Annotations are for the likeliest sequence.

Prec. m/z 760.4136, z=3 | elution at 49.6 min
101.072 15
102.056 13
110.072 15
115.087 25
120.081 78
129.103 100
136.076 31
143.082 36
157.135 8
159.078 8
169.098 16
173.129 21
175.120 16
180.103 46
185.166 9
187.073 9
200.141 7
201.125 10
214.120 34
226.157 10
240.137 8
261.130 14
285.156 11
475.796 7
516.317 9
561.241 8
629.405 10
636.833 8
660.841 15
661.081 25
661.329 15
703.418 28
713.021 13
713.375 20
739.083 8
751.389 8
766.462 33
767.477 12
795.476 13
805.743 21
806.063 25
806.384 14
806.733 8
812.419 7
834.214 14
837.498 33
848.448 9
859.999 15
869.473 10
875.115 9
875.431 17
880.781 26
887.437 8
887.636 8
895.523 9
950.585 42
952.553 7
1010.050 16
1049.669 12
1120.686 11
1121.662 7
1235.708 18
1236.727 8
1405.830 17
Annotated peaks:
y1 +R	175.12
y4 +EVL	516.32
y5 +I	629.41
y6 +H	766.46
y7 +A	837.50
y8 +L	950.59
y8^2	475.80
y9 +V	1049.67
y10 +A	1120.69
y11 +D	1235.71
y13 +GL	1405.83
y13^2	703.42
y15^2 +AL	795.48
y16^2 +E	860.00
y17^2 +A	895.52
y18^2 +N	952.55
y19^2 +D	1010.05
b2 +LM[Oxidation]	261.13
b5 +DNA	561.24
precursor-CH4SO^3	739.08
imm(E)	102.06
imm(H)	110.07
Proposed peptide: LM[Oxidation]DNAEALGLDAVLAHIEVLR
Posterior probability: 99%
Modified residues: oxidation on M2
Chemical formula: C99H167N27O32S
Share of listed intensity explained: 31%
Cleavages seen: 15 of 20
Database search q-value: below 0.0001
Species: Nitratidesulfovibrio vulgaris
Observed mass: 2278.219 Da
Residues the ladder does not order: L1-M2, A7-L8, G9-L10, E18-L20

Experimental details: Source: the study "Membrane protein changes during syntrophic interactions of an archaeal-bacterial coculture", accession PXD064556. Species listed for the study: Nitratidesulfovibrio vulgaris str. Hildenborough and Methanococcus maripaludis S2. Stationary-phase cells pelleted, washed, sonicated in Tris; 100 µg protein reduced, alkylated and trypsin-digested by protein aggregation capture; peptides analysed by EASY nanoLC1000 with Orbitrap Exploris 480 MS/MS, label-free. Digestion was done with trypsin. The mass spectrometer used was Orbitrap Exploris 480, with HCD as the fragmentation method.